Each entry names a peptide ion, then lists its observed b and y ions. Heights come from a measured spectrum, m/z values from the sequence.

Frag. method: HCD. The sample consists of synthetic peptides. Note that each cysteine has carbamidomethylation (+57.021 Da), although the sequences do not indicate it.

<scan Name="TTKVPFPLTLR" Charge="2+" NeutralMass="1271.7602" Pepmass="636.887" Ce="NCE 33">
<MZ>175.119 203.103 331.198 422.258 430.266 599.388 746.456 843.509 942.577 1070.672</MZ>
<y>2 3 9 2 26 5 2 100 13 2</y>
<label>"y1" "b2" "b3" "y7 2+" "b4" "y5" "y6" "y7" "y8" "y9"</label>
</scan>

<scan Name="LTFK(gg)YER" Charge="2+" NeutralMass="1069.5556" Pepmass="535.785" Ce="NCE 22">
<MZ>175.119 215.139 304.162 355.185 362.207 428.719 467.225 479.243 604.345 709.363 767.409 856.431 896.451 957.479</MZ>
<y>13 38 8 1 1 100 28 46 12 28 5 70 9 18</y>
<label>"y1" "b2" "y2" "y4 2+" "b3" "y5 2+" "y3" "y6 2+" "b4" "y4" "b5" "y5" "b6" "y6"</label>
</scan>

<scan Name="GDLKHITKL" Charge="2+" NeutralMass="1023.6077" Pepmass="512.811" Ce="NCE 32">
<MZ>132.102 173.056 260.197 286.140 306.197 361.245 370.245 383.216 414.235 426.787 447.264 474.329 484.300 551.294 611.388 664.378 739.482 765.425 852.567 893.520</MZ>
<y>23 5 77 10 10 97 27 15 5 100 99 25 11 32 88 73 33 85 7 6</y>
<label>"y1" "b2" "y2" "b3" "y5 2+" "y3" "y6 2+" "b7 2+" "b4" "y7 2+" "b8 2+" "y4" "y8 2+" "b5" "y5" "b6" "y6" "b7" "y7" "b8"</label>
</scan>

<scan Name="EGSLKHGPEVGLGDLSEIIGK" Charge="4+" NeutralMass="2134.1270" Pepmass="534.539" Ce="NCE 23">
<MZ>147.113 204.134 317.218 323.692 380.234 430.302 459.565 526.270 546.278 559.345 602.820 606.979 631.330 646.377 652.341 665.367 688.844 709.363 745.386 759.461 788.902 853.423 874.488 909.965 931.509</MZ>
<y>5 11 10 8 6 14 3 15 8 22 7 1 7 52 2 2 100 1 21 3 3 11 2 2 2</y>
<label>"y1" "y2" "y3" "y6 2+" "y7 2+" "y4" "b14 3+" "b16 3+" "b11 2+" "y5" "b12 2+" "b18 3+" "b13 2+" "y6" "b6" "y13 2+" "b14 2+" "b7" "b15 2+" "y7" "b16 2+" "b17 2+" "y8" "b18 2+" "y9"</label>
</scan>